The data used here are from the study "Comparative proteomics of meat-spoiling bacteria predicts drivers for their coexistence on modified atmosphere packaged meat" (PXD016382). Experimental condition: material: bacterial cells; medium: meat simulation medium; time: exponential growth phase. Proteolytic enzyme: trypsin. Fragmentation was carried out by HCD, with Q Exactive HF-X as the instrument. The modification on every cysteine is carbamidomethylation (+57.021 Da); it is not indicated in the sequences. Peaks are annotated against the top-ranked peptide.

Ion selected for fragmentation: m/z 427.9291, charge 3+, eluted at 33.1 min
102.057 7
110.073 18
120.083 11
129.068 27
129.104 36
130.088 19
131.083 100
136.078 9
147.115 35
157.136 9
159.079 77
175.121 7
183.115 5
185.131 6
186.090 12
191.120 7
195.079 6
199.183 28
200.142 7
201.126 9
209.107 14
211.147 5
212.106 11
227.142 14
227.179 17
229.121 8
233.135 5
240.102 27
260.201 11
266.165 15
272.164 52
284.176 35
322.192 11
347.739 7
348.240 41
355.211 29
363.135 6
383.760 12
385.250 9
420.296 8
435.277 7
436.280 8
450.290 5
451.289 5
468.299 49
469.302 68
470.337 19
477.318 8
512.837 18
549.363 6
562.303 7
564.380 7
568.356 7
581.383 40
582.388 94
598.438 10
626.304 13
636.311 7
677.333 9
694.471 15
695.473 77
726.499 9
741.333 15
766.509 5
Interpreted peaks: y1+ +K = 147.115; y2+ +L = 260.201; y4+ +PL = 470.337; y5+ +K = 598.438; y6+ +Q = 726.499; y7++ +I = 420.296; y8++ +N = 477.318; y9++ +A = 512.837; y1-H2O+ = 129.104; y1-NH3+ = 130.088; y10-NH3++ = 568.356; b2-H2O+ = 240.102; a1+ = 102.057
Plausible peptides:
1. EQANIQKPLLK | 90%
Modified residues: none
Calculated monoisotopic mass: 1280.7452 Da
Matched intensity: 17%
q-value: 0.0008
Organism: Carnobacterium maltaromaticum
Observed mass: 1280.765 Da
Likely interfering peptide: SALLIAHK, 2+, precursor 426.77. Ions: b2+ = 159.079; b3+ = 272.164; y2+ = 284.176; b4+ = 385.250; y4+ = 468.299; y5+ = 581.383; y6+ = 694.471